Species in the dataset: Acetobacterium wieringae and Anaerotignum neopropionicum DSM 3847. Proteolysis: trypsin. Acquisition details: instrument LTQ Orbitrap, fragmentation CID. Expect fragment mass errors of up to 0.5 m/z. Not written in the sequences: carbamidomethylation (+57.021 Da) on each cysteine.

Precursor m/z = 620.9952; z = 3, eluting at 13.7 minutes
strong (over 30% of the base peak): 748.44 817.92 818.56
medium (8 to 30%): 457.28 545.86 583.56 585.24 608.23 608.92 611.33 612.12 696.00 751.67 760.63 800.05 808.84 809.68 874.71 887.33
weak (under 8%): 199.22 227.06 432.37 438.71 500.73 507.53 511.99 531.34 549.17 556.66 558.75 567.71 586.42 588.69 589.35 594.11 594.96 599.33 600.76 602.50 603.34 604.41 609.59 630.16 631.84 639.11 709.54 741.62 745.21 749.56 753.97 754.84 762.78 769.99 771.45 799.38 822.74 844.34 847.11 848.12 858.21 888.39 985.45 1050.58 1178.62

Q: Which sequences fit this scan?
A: LIDEKEQEKYGAPAAAK [0.99]

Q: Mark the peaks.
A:
  199.22 a2
  227.06 b2
  438.71 y9 2+
  457.28 y5
  545.86 y15 3+
  583.56 y16 3+
  585.24 y7
  586.42 y7 isotope
  599.33 b5
  631.84 y12 2+
  696.00 y13 2+
  748.44 y8
  749.56 y8 isotope
  751.67 b13 2+ or y14-H2O 2+
  760.63 y14 2+
  808.84 y15-H2O 2+
  817.92 y15 2+
  874.71 y16 2+
  985.45 b8

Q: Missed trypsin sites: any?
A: The enzyme failed to cut after K5 and K9, giving a count of 2.

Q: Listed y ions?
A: y5, y7, y8, y9, y12, y13, y14, y15 and y16.